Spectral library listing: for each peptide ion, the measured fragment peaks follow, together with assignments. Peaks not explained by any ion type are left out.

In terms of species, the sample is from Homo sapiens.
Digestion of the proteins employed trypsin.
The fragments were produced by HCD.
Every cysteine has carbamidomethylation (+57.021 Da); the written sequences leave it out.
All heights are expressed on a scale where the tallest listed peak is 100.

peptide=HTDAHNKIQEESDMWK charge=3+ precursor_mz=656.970
```
{147.113, 55} "y(1)+"
{159.091, 64} "W immonium"
{239.114, 41} "b(2)+"
{333.192, 43} "y(2)+"
{393.685, 31} "b(7)-H2O++"
{394.182, 36} "b(7)-NH3++"
{402.692, 58} "b(7)++"
{450.228, 56} "b(8)-H2O++"
{459.234, 43} "b(8)++"
{464.234, 42} "y(3)+"
{514.752, 10} "b(9)-NH3++"
{534.239, 19} "a(5)+"
{562.240, 27} "b(5)+"
{650.964, 100} "p-H2O+++"
{666.286, 25} "y(5)+"
{676.281, 20} "b(6)+"
{744.327, 31} "b(13)-H2O++"
{753.332, 60} "b(13)++"
{772.855, 10} "y(12)++"
{795.340, 19} "y(6)+"
{808.380, 26} "y(13)++"
{809.850, 19} "b(14)-H2O++"
{818.858, 19} "b(14)++"
{865.898, 34} "y(14)++"
{916.420, 45} "y(15)++"
{924.368, 40} "y(7)+"
{1034.434, 10} "y(8)-H2O+"
{1035.408, 39} "y(8)-NH3+"
{1052.432, 66} "y(8)+"
{1165.513, 50} "y(9)+"
```
Confidence: 0.99

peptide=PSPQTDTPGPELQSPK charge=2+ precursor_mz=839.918
```
{101.072, 5} "Q immonium"
{129.102, 5} "y(1)-H2O+"
{147.113, 4} "y(1)+"
{157.097, 7} "a(2)+"
{185.093, 6} "b(2)+"
{226.119, 37} "internal PQ"
{244.166, 17} "y(2)+"
{284.125, 4} "internal GPE"
{309.157, 5} "internal PQT-H2O"
{327.165, 12} "internal PQT"
{331.198, 18} "y(3)+"
{410.203, 4} "b(4)+"
{442.190, 26} "internal PQTD"
{459.254, 6} "y(4)+"
{543.241, 15} "internal PQTDT"
{622.316, 3} "internal PGPELQ"
{626.280, 5} "b(6)+"
{690.843, 5} "y(13)-NH3++"
{727.321, 5} "b(7)+"
{738.869, 25} "y(14)-H2O++"
{747.876, 100} "y(14)++"
{791.383, 5} "y(15)++"
{798.424, 5} "y(7)+"
{855.451, 15} "y(8)+"
{952.512, 83} "y(9)+"
{1053.557, 30} "y(10)+"
{1150.557, 4} "y(11)-H2O+"
{1168.571, 13} "y(11)+"
{1269.632, 31} "y(12)+"
```
Confidence: 0.99

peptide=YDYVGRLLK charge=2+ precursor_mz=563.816
```
{129.102, 5} "y(1)-H2O+"
{130.086, 4} "y(1)-NH3+"
{136.076, 100} "Y immonium"
{147.113, 14} "y(1)+"
{251.103, 25} "a(2)+"
{260.196, 2} "y(2)+"
{279.097, 30} "b(2)+"
{343.242, 1} "y(6)++"
{416.258, 1} "y(7)-NH3++"
{424.771, 12} "y(7)++"
{434.224, 3} "b(7)++"
{442.161, 11} "b(3)+"
{482.284, 6} "y(8)++"
{554.816, 1} "p-H2O++"
{555.306, 2} "p-NH3++"
{586.403, 36} "y(5)+"
{685.472, 29} "y(6)+"
{754.357, 3} "b(6)+"
{831.510, 2} "y(7)-NH3+"
{839.443, 2} "a(7)+"
{848.536, 38} "y(7)+"
{867.436, 4} "b(7)+"
{952.529, 5} "a(8)+"
{963.562, 35} "y(8)+"
{980.510, 5} "b(8)+"
```
Confidence: 0.99